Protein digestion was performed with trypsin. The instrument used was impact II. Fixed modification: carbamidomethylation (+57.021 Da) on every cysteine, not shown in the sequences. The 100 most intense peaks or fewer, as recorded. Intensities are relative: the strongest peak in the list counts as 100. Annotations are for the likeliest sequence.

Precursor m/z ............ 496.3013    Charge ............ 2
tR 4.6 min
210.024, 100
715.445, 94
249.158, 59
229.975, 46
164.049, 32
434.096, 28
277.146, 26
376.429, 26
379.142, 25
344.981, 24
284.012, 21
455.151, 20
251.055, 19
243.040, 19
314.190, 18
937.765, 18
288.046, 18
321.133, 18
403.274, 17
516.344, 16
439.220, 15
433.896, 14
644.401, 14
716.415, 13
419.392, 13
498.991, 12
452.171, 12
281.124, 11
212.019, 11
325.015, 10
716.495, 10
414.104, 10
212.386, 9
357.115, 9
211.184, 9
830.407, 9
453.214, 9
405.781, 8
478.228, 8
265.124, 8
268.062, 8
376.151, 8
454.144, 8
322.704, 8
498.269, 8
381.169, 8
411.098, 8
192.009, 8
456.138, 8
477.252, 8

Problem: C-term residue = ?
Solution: It is lysine (K).

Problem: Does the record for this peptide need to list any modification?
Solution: Negative.

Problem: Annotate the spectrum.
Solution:
  516.34 y5
  644.40 y6
  322.70 y6++
  314.19 y6-NH3++
  249.16 a2

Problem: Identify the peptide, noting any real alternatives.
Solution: YLAQLAGKK
Confidence in the match: 0.98

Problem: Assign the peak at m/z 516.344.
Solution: The peak at m/z 516.344 is assigned to y5, which represents the last 5 residues (LAGKK), charge 1+.